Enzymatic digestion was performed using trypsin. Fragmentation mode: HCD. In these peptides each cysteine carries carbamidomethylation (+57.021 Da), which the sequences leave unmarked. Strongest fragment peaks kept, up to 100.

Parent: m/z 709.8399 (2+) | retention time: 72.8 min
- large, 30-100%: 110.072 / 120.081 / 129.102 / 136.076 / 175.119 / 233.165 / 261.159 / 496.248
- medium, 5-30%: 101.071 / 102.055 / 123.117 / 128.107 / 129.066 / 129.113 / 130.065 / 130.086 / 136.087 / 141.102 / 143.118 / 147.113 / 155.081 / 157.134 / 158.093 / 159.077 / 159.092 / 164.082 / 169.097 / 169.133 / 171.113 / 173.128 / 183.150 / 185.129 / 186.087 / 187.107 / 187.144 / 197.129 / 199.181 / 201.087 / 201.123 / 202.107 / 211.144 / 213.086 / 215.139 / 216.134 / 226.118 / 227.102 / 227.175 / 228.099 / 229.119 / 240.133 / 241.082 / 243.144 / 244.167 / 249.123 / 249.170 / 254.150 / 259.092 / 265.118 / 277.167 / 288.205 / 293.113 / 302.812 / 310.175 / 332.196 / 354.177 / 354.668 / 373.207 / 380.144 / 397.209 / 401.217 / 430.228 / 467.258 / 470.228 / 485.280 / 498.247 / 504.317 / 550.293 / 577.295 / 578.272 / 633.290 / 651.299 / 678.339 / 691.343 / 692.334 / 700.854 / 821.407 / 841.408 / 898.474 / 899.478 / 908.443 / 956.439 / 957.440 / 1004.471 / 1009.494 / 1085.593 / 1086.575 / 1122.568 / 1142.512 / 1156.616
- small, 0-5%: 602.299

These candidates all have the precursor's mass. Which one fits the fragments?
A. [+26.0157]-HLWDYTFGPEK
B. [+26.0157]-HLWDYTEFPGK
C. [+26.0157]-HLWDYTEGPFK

A
Tally of matched b and y ions: 11 for A, 9 for B and 9 for C.

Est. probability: 0.90
Peak assignments: 120.081 immonium F, 136.076 immonium Y, 129.102 y1-H2O+, 110.072 immonium H, 164.082 b1+, 277.167 b2+, 147.113 y1+, 130.086 y1-NH3+, 136.087 a1+, 1142.512 y9+, 430.228 y4+, 373.207 y3+, 159.092 immonium W, 249.170 a2+, 577.295 y5+, 578.272 b4+, 841.408 y7+, 957.440 y8+ 13C, 956.439 y8+, 102.055 immonium E, 380.144 DYT internal, 678.339 y6+